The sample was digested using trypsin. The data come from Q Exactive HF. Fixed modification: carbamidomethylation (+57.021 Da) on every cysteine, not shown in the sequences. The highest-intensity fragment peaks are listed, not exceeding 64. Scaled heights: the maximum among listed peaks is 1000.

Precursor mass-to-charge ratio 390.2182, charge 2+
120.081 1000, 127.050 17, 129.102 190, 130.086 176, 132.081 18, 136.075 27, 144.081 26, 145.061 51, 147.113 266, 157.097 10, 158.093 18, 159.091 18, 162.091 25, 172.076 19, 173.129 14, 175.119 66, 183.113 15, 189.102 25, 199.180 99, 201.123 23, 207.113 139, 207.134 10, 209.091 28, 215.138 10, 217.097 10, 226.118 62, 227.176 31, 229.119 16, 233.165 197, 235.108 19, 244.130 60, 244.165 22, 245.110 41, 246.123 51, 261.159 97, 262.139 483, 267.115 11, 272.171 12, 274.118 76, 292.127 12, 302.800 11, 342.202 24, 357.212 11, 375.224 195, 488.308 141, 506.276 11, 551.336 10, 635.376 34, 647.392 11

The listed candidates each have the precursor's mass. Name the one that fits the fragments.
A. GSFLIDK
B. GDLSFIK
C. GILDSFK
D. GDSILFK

Final answer: A, GSFLIDK. Matched b and y ion counts: 7 for A, 1 for B, 1 for C and 1 for D.

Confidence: 0.99
Labelled peaks: 120.081 = imm. F, 127.050 = b2-H2O, 129.102 = y1-H2O, 130.086 = y1-NH3, 145.061 = b2, 147.113 = y1, 199.180 = internal-LI-CO, 201.123 = internal-ID-CO, 207.113 = internal-SF-CO, 217.097 = internal-SF-H2O, 227.176 = internal-LI, 229.119 = internal-ID, 233.165 = internal-FL-CO, 235.108 = internal-SF, 244.130 = y2-H2O, 245.110 = y2-NH3, 261.159 = internal-FL, 262.139 = y2, 274.118 = b3-H2O, 292.127 = b3, 342.202 = internal-LID, 357.212 = y3-H2O, 375.224 = y3, 488.308 = y4, 635.376 = y5